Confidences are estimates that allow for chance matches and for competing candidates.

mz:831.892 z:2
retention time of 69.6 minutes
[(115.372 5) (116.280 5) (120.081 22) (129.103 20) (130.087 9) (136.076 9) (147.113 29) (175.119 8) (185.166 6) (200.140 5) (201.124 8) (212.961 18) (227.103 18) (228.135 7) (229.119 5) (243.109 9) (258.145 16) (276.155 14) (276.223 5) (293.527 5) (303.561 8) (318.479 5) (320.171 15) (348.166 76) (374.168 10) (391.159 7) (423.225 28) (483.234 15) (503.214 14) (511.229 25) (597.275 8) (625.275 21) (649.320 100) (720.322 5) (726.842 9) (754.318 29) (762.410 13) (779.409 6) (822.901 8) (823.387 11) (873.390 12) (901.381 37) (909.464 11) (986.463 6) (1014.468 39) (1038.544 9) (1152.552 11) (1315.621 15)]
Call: (pyro)-QVHYNEFIPEFEK [firm, 99%]
Calculated monoisotopic mass: 1661.7726 Da; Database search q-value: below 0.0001; Protein: Tubulin tyrosine ligase like 12 (TTLL12, Q08E58); Residues: 536-548; Species: Bos taurus; Residues whose order the peaks leave open: Q1-V2, P9-E10
Annotation: 120.08 imm. F, 129.10 y1-18, 130.09 y1-17, 136.08 imm. Y, 147.11 y1, 227.10 int. PE, 258.15 y2-18, 276.16 y2, 320.17 a3, 348.17 b3, 374.17 int. PEF, 391.16 int. NEF, 423.23 y3, 483.23 a4, 503.21 int. PEFE, 511.23 b4, 597.28 a5, 625.28 b5, 649.32 y5, 726.84 y11^2+, 754.32 b6, 762.41 y6, 822.90 prec-18^2+, 823.39 prec-17^2+, 873.39 a7, 901.38 b7, 909.46 y7, 1014.47 b8, 1152.55 y9, 1315.62 y10

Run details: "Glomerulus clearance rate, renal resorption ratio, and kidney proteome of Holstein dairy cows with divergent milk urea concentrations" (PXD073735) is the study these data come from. Material from Bos taurus was analysed. Enzyme used for proteolysis: trypsin. Analysis was carried out on Q Exactive HF.